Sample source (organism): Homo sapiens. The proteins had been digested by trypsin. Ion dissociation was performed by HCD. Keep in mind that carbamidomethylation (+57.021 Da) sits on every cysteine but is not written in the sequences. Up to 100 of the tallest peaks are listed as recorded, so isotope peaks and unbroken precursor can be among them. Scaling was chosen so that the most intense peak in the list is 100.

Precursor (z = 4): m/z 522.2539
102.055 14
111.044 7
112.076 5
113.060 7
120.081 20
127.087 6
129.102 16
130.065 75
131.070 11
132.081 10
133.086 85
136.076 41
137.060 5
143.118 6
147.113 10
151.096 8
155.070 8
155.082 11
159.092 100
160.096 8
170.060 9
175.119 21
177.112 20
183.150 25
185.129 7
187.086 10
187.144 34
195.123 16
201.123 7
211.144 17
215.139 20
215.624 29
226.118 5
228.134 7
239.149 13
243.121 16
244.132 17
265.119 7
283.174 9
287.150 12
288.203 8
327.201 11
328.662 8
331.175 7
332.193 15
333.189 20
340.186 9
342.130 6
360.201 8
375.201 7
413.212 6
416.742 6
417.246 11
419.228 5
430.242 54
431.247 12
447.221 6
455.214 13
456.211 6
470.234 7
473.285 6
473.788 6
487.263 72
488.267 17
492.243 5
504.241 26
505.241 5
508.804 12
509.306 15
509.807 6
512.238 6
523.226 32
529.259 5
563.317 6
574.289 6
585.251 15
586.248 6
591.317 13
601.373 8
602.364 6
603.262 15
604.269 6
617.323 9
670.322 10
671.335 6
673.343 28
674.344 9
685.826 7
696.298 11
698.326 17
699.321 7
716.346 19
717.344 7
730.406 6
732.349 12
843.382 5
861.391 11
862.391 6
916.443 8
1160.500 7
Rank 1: DKEETLPLEDGWWGPGTR, 0.99
Formula: C93H136N24O31
Calculated mass: 2084.9803 Da
Share of listed intensity explained: 39%
Cleavages seen: 11 of 17
Protein's organism: Homo sapiens
Neutral mass: 2084.986 Da
Residues the ladder does not order: D1-K2, E4-T5, P7-L8, E9-D10, G11-W12, G16-T17
Peak labels: [(102.055, "E immonium"), (159.092, "W immonium"), (160.096, "W immonium+i"), (175.119, "y1"), (187.086, "b3^2"), (215.624, "y4^2"), (226.118, "b2-H2O"), (244.132, "b2"), (328.662, "y6-NH3^2"), (333.189, "y3"), (340.186, "int PLE"), (413.212, "y4-NH3"), (430.242, "y4"), (431.247, "y4+i"), (455.214, "int PLED"), (470.234, "y5-NH3"), (487.263, "y5"), (488.267, "y5+i"), (512.238, "int PLEDG"), (585.251, "b5-H2O"), (603.262, "b5"), (604.269, "b5+i"), (673.343, "y6"), (674.344, "y6+i"), (685.826, "y12^2"), (698.326, "b6-H2O"), (699.321, "b6-NH3"), (716.346, "b6"), (717.344, "b6+i"), (916.443, "y8"), (1160.500, "y10")]